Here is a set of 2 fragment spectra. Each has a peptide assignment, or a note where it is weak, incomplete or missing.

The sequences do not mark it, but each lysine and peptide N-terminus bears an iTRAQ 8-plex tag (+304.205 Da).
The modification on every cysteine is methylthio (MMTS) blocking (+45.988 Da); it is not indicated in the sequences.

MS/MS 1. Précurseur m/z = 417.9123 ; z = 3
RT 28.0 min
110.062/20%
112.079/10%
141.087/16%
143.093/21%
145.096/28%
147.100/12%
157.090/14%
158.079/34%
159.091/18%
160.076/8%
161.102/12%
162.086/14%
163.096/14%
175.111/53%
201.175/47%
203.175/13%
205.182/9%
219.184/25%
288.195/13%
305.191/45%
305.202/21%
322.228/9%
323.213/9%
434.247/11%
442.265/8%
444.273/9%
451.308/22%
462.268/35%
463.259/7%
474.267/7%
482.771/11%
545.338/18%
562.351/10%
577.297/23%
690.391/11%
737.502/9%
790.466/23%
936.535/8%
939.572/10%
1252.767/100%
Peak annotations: 462.268 (y_4); 577.297 (y_5 +D); 690.391 (y_6 +L); 562.351 (b_2 +TR); 790.466 (b_4 +LD); 482.771 (b_6++ +SS); 545.338 (b_2-NH3); 474.267 (b_6-NH3++)
Peptide matches:
- TRLDSSIR, 90%

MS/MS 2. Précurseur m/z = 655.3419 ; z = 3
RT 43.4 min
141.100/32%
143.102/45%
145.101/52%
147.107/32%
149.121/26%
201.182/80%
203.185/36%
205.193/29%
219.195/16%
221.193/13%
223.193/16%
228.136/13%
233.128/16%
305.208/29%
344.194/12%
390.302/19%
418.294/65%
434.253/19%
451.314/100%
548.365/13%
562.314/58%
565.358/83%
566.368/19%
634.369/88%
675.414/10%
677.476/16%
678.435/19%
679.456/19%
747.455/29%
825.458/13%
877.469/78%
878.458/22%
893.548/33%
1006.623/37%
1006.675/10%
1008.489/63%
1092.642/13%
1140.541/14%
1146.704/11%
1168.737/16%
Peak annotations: 451.314 (y_1 +K); 565.358 (y_2 +N); 678.435 (y_3 +I); 434.253 (b_1 +E); 562.314 (b_2 +Q); 877.469 (b_5 +LSD); 1008.489 (b_6 +M)
Peptide matches:
- EQLSDMMM(+15.99)INK, 65%
- EQLSDMM(+15.99)MINK, 30%
Localization is not certain.

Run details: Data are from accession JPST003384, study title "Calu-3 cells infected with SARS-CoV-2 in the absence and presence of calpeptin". Species sampled: Homo sapiens. Digest: trypsin. Instrument used: TripleTOF 5600.